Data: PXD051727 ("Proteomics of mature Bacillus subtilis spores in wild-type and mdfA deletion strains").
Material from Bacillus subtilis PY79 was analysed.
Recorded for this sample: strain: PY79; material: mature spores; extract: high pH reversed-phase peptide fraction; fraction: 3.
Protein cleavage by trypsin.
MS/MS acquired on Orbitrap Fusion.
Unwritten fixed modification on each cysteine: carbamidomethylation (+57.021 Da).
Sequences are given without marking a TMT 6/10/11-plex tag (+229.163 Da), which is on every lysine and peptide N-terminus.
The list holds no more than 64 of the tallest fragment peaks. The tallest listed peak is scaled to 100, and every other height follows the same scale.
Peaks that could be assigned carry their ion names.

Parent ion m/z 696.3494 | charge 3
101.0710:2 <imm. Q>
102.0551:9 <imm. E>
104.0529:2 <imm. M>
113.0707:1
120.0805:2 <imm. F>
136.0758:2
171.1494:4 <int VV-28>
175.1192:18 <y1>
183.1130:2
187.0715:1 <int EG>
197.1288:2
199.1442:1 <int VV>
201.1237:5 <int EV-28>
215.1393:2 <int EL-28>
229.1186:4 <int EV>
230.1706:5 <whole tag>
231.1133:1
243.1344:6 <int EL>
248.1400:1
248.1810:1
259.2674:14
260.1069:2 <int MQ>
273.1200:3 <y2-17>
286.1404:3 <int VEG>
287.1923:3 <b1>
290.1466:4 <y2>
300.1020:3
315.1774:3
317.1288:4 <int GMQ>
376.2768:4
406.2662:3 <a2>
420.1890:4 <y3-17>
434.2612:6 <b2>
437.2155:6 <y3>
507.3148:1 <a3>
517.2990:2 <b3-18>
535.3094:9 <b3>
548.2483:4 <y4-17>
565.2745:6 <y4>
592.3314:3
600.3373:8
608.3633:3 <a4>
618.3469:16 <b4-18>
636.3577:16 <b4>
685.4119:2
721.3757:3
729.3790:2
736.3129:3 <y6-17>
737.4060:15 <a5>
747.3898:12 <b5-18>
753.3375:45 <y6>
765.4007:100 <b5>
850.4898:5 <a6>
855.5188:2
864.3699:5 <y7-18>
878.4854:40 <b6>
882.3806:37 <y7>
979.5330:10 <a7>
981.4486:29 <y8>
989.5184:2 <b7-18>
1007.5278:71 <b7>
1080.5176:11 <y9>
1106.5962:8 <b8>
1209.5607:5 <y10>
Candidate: GFTTELEVVEGMQFDR
Confidence in the match: 0.99
Mods: only the fixed ones
Formula: C89[13C]4H144N21[15N]O30S
Calculated mass: 2086.0244 Da
Precursor error: +0.9 ppm
Intensity explained: 91%
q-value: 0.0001
Order not fixed by the main ion series: G11-M12